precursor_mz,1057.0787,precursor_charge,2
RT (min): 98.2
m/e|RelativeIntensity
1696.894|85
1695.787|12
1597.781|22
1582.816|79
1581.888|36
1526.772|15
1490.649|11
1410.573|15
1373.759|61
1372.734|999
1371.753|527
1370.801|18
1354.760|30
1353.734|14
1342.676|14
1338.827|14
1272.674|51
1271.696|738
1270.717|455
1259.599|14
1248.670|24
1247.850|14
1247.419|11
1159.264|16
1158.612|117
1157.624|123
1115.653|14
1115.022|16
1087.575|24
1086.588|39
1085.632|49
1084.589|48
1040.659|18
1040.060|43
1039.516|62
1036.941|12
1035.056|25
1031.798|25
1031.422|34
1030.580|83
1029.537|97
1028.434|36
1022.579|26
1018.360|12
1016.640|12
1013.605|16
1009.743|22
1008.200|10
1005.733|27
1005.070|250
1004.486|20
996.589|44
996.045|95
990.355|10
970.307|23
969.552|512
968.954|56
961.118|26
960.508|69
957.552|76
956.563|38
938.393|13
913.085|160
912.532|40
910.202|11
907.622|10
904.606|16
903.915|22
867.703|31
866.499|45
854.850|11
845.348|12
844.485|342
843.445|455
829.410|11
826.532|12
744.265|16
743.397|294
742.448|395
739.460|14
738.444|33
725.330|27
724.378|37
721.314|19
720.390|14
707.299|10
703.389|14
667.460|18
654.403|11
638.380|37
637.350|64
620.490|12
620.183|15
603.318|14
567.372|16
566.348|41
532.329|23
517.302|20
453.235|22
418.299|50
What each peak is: [(418.30, "b1"), (843.45, "y8"), (866.50, "b5"), (956.56, "y9"), (1029.54, "b6"), (1084.59, "y11"), (1086.59, "b7"), (1087.58, "b7 iso1"), (1157.62, "b8"), (1158.61, "b8 iso1"), (1270.72, "b9"), (1353.73, "b10-H2O"), (1371.75, "b10"), (1581.89, "b12")]
ID: (+304.21)-IVADYYGALTPINQLAS, probability 99%
Molecular formula: C91[13C]7H154N20[15N]2O29; Calculated monoisotopic mass: 2112.1428 Da; Bonds covered: 8 of 16; Protein match: Ribosome-recycling factor (frr, A0A291QH91); Position in protein: 40-56; Precursor neutral mass: 2112.143 Da; Order not shown by the fragments: V2-Y5, P11-I12, N13-S17

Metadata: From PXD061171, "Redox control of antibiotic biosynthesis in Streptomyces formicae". organism=Streptomyces formicae. Conditions of this sample: material: whole-cell biomass; medium: SFM agar; time: 5 days growth. Peptides were produced with trypsin as the protease. Setup: Orbitrap Eclipse, CID.